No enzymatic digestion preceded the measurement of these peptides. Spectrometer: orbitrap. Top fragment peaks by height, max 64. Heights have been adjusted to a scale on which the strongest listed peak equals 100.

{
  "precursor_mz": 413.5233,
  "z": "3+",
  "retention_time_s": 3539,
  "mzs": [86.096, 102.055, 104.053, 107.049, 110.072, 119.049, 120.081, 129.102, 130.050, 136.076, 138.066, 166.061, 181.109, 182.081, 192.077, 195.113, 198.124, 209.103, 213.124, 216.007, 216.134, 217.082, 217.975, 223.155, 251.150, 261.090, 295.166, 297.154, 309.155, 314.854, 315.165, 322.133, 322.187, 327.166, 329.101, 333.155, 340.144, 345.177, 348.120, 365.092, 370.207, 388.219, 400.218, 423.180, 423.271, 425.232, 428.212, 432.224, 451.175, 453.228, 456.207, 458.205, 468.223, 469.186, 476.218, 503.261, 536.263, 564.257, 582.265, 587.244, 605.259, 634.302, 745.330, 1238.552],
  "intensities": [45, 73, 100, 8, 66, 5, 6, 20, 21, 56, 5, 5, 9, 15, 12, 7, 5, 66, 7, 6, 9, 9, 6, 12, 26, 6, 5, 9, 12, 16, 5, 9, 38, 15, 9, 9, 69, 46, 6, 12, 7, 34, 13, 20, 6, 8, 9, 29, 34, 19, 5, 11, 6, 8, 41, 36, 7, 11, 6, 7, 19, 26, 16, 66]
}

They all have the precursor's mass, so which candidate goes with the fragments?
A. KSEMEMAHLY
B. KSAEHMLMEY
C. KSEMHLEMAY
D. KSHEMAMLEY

Answer: A (KSEMEMAHLY).

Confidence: 0.99
Ions assigned: 104.05: M immonium; 102.06: E immonium; 340.14: internal MAH; 110.07: H immonium; 1238.55: prec+; 209.10: internal AH; 136.08: Y immonium; 345.18: b3+; 86.10: L/I immonium; 476.22: b4+; 322.19: internal AHL; 503.26: y4+; 432.22: y3+; 251.15: internal HL; 634.30: y5+; 453.23: internal MAHL; 605.26: b5+; 745.33: y6-H2O+; 182.08: y1+; 327.17: b3-H2O+; 223.16: internal HL-CO; 458.21: b4-H2O+; 181.11: internal AH-CO; 216.13: b2+; 217.08: internal SE; 469.19: internal EMAH; 587.24: b5-H2O+; 348.12: internal SEM; 261.09: internal EM; 198.12: b2-H2O+; 295.17: y2+